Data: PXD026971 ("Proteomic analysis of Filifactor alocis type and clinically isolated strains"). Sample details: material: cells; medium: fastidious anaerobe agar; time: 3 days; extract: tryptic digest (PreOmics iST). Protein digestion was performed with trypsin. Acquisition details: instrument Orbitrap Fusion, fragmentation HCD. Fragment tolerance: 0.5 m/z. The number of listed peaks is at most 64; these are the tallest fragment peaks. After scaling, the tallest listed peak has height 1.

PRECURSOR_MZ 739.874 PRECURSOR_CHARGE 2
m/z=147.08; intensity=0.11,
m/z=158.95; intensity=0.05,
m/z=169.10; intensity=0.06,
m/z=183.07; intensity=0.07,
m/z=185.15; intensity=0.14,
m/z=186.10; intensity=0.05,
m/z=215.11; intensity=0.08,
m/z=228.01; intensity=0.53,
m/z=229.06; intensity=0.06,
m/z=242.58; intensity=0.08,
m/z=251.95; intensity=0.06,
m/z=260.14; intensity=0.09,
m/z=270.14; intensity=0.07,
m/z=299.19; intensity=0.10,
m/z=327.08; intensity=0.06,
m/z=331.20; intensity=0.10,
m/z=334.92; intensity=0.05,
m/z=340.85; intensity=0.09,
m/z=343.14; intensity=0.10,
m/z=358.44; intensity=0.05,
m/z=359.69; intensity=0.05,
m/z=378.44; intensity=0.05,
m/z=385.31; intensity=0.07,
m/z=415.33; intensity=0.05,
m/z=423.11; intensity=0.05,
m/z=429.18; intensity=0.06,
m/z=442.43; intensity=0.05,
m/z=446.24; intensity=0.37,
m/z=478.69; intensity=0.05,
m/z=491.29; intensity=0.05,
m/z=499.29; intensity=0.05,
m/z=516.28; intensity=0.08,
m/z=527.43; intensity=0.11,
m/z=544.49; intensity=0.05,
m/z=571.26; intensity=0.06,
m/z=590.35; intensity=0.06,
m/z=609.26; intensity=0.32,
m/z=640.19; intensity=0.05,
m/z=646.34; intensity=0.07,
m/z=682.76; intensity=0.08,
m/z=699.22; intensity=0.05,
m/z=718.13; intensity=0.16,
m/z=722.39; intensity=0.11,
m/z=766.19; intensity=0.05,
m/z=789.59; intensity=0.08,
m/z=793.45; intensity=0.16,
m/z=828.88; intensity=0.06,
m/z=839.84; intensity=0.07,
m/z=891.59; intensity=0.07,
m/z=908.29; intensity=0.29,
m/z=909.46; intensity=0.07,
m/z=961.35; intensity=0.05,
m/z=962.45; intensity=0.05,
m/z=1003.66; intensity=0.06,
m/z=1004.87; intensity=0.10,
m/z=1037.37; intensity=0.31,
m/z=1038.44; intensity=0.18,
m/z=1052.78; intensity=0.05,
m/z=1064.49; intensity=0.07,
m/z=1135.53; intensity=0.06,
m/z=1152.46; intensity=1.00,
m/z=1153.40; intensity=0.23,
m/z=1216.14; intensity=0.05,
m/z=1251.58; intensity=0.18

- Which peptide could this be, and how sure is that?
  GGLVDEDALYDALK - near certain

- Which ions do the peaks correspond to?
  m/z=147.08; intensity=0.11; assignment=y1,
m/z=158.95; intensity=0.05; assignment=n/a,
m/z=169.10; intensity=0.06; assignment=n/a,
m/z=183.07; intensity=0.07; assignment=n/a,
m/z=185.15; intensity=0.14; assignment=n/a,
m/z=186.10; intensity=0.05; assignment=n/a,
m/z=215.11; intensity=0.08; assignment=n/a,
m/z=228.01; intensity=0.53; assignment=b3,
m/z=229.06; intensity=0.06; assignment=n/a,
m/z=242.58; intensity=0.08; assignment=n/a,
m/z=251.95; intensity=0.06; assignment=n/a,
m/z=260.14; intensity=0.09; assignment=y2,
m/z=270.14; intensity=0.07; assignment=n/a,
m/z=299.19; intensity=0.10; assignment=a4,
m/z=327.08; intensity=0.06; assignment=b4,
m/z=331.20; intensity=0.10; assignment=y3,
m/z=334.92; intensity=0.05; assignment=n/a,
m/z=340.85; intensity=0.09; assignment=n/a,
m/z=343.14; intensity=0.10; assignment=n/a,
m/z=358.44; intensity=0.05; assignment=n/a,
m/z=359.69; intensity=0.05; assignment=n/a,
m/z=378.44; intensity=0.05; assignment=n/a,
m/z=385.31; intensity=0.07; assignment=n/a,
m/z=415.33; intensity=0.05; assignment=n/a,
m/z=423.11; intensity=0.05; assignment=n/a,
m/z=429.18; intensity=0.06; assignment=y4-NH3,
m/z=442.43; intensity=0.05; assignment=n/a,
m/z=446.24; intensity=0.37; assignment=y4,
m/z=478.69; intensity=0.05; assignment=n/a,
m/z=491.29; intensity=0.05; assignment=n/a,
m/z=499.29; intensity=0.05; assignment=n/a,
m/z=516.28; intensity=0.08; assignment=n/a,
m/z=527.43; intensity=0.11; assignment=n/a,
m/z=544.49; intensity=0.05; assignment=n/a,
m/z=571.26; intensity=0.06; assignment=b6,
m/z=590.35; intensity=0.06; assignment=n/a,
m/z=609.26; intensity=0.32; assignment=y5,
m/z=640.19; intensity=0.05; assignment=n/a,
m/z=646.34; intensity=0.07; assignment=n/a,
m/z=682.76; intensity=0.08; assignment=y12++,
m/z=699.22; intensity=0.05; assignment=n/a,
m/z=718.13; intensity=0.16; assignment=n/a,
m/z=722.39; intensity=0.11; assignment=y6,
m/z=766.19; intensity=0.05; assignment=n/a,
m/z=789.59; intensity=0.08; assignment=n/a,
m/z=793.45; intensity=0.16; assignment=y7,
m/z=828.88; intensity=0.06; assignment=n/a,
m/z=839.84; intensity=0.07; assignment=n/a,
m/z=891.59; intensity=0.07; assignment=n/a,
m/z=908.29; intensity=0.29; assignment=y8,
m/z=909.46; intensity=0.07; assignment=y8 isotope,
m/z=961.35; intensity=0.05; assignment=n/a,
m/z=962.45; intensity=0.05; assignment=n/a,
m/z=1003.66; intensity=0.06; assignment=n/a,
m/z=1004.87; intensity=0.10; assignment=n/a,
m/z=1037.37; intensity=0.31; assignment=y9,
m/z=1038.44; intensity=0.18; assignment=y9 isotope,
m/z=1052.78; intensity=0.05; assignment=n/a,
m/z=1064.49; intensity=0.07; assignment=n/a,
m/z=1135.53; intensity=0.06; assignment=y10-NH3,
m/z=1152.46; intensity=1.00; assignment=y10,
m/z=1153.40; intensity=0.23; assignment=y10 isotope,
m/z=1216.14; intensity=0.05; assignment=n/a,
m/z=1251.58; intensity=0.18; assignment=y11

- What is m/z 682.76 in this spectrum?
  The signal at m/z 682.76 is annotated y12++: the last 12 residues (LVDEDALYDALK), charge 2+.

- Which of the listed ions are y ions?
  y1, y2, y3, y4, y5, y6, y7, y8, y9, y10, y11 and y12.

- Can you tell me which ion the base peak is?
  The identity of the m/z 1152.46 peak is y10: the last 10 residues (DEDALYDALK), charge 1+.

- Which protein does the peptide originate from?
  2-oxoglutarate reductase (pdxB, D6GSV7), residues 230 to 243.